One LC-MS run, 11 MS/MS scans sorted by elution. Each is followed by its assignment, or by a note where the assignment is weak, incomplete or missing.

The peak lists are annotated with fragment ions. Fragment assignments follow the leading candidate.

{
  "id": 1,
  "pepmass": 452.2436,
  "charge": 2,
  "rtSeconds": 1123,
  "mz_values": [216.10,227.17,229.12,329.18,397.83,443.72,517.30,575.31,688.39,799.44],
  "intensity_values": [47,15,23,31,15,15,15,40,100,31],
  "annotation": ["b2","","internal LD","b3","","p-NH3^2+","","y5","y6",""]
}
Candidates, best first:
1. SQILDEAK: probable, 90%
Modifications: none; Protein: ATP synthase subunit b (atpF, P0ABA2); Order taken from the database: S1-Q2, L4-K8

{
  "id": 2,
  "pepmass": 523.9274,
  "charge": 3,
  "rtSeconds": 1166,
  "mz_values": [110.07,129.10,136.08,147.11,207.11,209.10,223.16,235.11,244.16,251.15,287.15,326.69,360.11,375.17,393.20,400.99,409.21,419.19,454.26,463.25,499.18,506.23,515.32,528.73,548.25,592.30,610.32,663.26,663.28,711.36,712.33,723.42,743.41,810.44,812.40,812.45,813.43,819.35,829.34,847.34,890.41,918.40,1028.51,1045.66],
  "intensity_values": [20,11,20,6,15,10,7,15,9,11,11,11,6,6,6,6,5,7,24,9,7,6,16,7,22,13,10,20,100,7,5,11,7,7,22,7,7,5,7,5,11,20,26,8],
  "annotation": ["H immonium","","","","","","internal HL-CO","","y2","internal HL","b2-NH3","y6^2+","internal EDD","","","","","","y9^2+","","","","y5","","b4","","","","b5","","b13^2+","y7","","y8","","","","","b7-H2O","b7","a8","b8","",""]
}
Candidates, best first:
1. FREDDPSAHLASPK: confident, 99%
Modifications: none; Protein: Tyrosine recombinase XerD (xerD, Q8X574); Order taken from the database: F1-D4, L10-S12

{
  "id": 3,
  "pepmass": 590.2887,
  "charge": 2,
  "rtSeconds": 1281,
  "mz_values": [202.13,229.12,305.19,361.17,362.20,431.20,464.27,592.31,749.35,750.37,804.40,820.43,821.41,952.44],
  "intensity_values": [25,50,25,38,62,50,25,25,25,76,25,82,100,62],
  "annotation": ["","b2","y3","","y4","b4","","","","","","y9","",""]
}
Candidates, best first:
1. DLMASAQTGTGK: probable, 90%
Modifications: none; Protein: ATP-dependent RNA helicase RhlE (rhlE, P25888); Order taken from the database: D1-L2, S5-T8, T10-K12

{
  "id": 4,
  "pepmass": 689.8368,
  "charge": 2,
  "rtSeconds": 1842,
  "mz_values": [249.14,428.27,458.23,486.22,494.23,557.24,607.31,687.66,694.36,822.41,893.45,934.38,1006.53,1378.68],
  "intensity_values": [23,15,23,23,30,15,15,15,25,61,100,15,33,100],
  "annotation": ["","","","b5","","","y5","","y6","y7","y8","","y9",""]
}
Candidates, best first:
1. GDAELAQSISMTR: probable, 90%
Modifications: none; Protein: Biotin carboxylase (accC, Q8X9B6); Order taken from the database: G1-E4, I9-R13

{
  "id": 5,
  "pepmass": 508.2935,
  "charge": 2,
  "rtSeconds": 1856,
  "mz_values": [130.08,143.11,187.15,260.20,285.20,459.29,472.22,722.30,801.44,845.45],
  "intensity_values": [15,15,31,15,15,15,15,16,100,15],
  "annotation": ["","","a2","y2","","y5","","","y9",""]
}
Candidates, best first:
1. TLGGDLGAAIK: probable, 90%
Modifications: none; Protein: Probable Sec-independent protein translocase protein TatE (tatE, P0A845); Order taken from the database: T1-L2, G3-L6, G7-A9, I10-K11

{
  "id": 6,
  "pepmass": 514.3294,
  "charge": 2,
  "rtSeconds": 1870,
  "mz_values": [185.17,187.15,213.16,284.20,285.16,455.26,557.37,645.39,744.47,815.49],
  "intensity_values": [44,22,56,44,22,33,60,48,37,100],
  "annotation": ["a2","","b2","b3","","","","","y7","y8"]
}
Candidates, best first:
1. LVADGLLAKK: possible, 60%
2. none of these: possible, 40%

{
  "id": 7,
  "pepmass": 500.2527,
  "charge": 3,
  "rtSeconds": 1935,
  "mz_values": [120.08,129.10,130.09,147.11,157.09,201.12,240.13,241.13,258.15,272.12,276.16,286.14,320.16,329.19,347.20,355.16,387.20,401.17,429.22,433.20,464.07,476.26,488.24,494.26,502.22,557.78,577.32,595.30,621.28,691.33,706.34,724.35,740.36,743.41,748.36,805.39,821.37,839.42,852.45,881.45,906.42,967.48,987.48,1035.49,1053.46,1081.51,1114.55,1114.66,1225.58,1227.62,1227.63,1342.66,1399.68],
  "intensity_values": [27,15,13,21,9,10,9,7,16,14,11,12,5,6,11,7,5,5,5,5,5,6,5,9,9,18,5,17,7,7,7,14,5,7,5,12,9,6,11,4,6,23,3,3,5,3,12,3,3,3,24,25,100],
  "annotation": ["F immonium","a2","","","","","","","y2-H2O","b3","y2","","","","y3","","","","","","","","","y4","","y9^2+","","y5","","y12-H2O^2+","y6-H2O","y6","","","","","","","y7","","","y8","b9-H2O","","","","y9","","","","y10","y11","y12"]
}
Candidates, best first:
1. VGDLFDKETFAEK: confident, 99%
Modifications: none; Protein: Adenylosuccinate synthetase (purA, P0A7D6); Order taken from the database: E12-K13

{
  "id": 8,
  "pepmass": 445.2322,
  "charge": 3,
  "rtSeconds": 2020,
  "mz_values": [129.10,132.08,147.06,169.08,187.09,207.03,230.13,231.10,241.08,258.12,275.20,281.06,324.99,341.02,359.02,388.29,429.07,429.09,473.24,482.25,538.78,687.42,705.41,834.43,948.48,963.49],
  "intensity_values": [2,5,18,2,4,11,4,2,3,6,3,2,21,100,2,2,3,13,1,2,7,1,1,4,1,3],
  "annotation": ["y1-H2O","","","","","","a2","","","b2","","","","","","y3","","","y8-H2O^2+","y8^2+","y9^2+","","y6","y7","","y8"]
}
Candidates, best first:
1. AWLEEEMGIKK: probable, 90%
Modifications: none; Protein: UTP--glucose-1-phosphate uridylyltransferase (galU, P0AEP5); Order taken from the database: A1-W2, E6-G8, I9-K11

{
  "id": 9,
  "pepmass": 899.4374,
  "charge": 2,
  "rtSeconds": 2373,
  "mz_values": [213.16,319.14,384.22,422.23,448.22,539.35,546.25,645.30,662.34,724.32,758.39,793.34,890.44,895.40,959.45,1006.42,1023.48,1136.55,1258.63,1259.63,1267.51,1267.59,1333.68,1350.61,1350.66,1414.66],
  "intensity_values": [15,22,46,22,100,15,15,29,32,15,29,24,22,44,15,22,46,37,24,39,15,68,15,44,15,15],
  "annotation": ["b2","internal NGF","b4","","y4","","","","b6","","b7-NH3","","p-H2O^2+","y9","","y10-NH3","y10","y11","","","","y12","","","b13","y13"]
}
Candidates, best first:
1. VINGFMIQGGGFEPGM(ox)K: probable, 85%
2. none of these: unlikely, 15%
Modifications: oxidation on M16; Protein: Peptidyl-prolyl cis-trans isomerase B (ppiB, P23869); Order taken from the database: V1-I2, N3-G4, G9-E13, P14-K17

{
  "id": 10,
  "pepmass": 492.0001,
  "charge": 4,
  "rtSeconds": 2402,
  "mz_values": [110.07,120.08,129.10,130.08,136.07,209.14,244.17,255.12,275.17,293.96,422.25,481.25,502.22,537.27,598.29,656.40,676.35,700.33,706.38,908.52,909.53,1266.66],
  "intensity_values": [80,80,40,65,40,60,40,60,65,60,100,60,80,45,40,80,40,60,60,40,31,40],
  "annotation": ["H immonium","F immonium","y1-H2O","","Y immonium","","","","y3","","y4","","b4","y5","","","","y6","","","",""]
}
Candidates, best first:
1. KEDELPFHVVAYDFGAK: probable, 90%
Modifications: none; Protein: Carbamoyl phosphate synthase small chain (carA, P0A6F2); Order taken from the database: K1-E4, L5-A11, G15-K17

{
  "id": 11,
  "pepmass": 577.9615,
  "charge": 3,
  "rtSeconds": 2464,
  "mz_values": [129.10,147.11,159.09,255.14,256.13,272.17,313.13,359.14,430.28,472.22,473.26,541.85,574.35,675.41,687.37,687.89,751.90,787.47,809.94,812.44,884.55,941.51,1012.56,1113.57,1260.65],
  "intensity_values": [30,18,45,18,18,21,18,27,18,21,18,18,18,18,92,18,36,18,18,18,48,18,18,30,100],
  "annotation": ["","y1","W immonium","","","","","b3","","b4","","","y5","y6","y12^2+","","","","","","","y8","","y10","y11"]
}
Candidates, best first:
1. DGWLFTAEHTQSVLK: confident, 99%
Modifications: none; Protein: Maltoporin (lamB, Q8X5W7); Order taken from the database: D1-W3, T6-A7, E8-H9, Q11-L14

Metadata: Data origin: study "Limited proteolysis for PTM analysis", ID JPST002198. Protease used: trypsin. These spectra were measured on TripleTOF 5600.